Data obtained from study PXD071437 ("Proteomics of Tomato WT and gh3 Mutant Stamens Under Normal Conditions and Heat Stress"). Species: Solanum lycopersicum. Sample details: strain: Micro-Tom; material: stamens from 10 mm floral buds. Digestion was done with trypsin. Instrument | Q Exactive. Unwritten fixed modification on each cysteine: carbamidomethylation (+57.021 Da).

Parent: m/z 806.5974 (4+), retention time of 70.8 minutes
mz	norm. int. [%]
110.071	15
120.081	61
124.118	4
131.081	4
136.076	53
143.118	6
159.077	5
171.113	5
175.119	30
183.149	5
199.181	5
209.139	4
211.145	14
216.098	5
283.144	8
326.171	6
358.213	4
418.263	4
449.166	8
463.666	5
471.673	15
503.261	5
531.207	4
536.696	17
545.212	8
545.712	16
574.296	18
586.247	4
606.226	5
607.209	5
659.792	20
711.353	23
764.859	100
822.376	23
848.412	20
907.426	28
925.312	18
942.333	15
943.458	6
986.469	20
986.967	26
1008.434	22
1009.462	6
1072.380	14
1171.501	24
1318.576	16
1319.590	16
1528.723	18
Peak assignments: {"y1": 175.119, "y4": 503.261, "y5": 574.296, "y6": 711.353, "y7": 848.412, "y8": 1008.434, "y9": 1171.501, "y10": 1318.576, "y10^2": 659.792, "y12": 1528.723, "y12^2": 764.859, "y13^2": 822.376, "y15^2": 907.426, "y17^2": 986.469, "b9": 942.333, "b9^2": 471.673, "b10^2": 545.212, "b6-18": 606.226, "b6-17": 607.209, "b9-17": 925.312, "b10-17": 1072.380, "b10-17^2": 536.696, "internal SA-28": 131.081, "internal GL-28": 143.118, "internal SA": 159.077, "internal GL": 171.113, "internal PL-28": 183.149, "internal PL": 211.145, "internal SAG": 216.098, "internal LDP": 326.171, "internal PLF": 358.213, "Imm-H": 110.071, "Imm-F": 120.081, "Imm-Y": 136.076, "y17^2+i": 986.967, "y10+i": 1319.590}
Suggested sequence: QGHGEDM(+15.99)GNFYSAGLDPLFYCHHANVDR (firm, 99%)
Modified residues: oxidation on M7 | Elemental formula: C139H195N41O45S2 | Matched intensity: 90% | Residues whose order the peaks leave open: Q1-N9, S12-A13, G14-L15, P17-L18, N25-D27